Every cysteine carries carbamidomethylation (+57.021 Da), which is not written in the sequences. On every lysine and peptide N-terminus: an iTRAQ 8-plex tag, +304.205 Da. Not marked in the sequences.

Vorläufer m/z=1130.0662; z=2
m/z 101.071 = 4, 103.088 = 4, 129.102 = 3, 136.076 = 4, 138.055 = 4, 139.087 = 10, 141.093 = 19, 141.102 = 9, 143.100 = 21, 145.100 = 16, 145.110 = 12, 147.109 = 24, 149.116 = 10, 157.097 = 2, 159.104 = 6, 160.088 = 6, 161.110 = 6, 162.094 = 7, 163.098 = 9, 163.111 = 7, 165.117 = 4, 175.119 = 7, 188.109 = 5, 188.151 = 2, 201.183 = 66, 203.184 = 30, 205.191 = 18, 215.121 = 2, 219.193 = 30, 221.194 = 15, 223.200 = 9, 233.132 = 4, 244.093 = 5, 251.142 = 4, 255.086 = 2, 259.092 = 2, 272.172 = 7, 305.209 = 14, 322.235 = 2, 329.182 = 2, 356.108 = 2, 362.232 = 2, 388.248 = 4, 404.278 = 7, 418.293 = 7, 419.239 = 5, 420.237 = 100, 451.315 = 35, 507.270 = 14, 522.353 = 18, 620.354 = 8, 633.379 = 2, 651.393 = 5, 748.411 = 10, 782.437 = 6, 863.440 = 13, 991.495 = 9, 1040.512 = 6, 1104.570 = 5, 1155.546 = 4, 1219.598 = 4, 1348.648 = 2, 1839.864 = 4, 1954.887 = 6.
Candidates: {"N[Deamidated]SLQDQLDEEMEAK": "very high"}
Modified residues: deamidation on N1
Chemical formula: C80[13C]14H155N23[15N]2O36S
Calculated mass: 2258.1198 Da
Precursor mass error: -0.8 ppm
Intensity explained: 38%
Bonds covered: 13 of 13
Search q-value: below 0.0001
Measured neutral mass: 2258.118 Da
Residues whose order the peaks leave open: none
Fragment ions:
101.071	Imm-Q
305.209	whole tag
329.182	internal SLQ
420.237	b1
451.315	y1
507.270	b2
522.353	y2
620.354	b3
633.379	y3-H2O
651.393	y3
748.411	b4
782.437	y4
863.440	b5
991.495	b6
1040.512	y6
1104.570	b7
1155.546	y7
1219.598	b8
1348.648	b9
1839.864	y13

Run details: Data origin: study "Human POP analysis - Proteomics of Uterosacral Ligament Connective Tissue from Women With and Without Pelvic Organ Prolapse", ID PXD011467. The sample was obtained from Homo sapiens. Recorded for this sample: material: uterosacral ligament connective tissue. Protein digestion was performed with trypsin. The mass spectrometer used for acquisition was Q Exactive.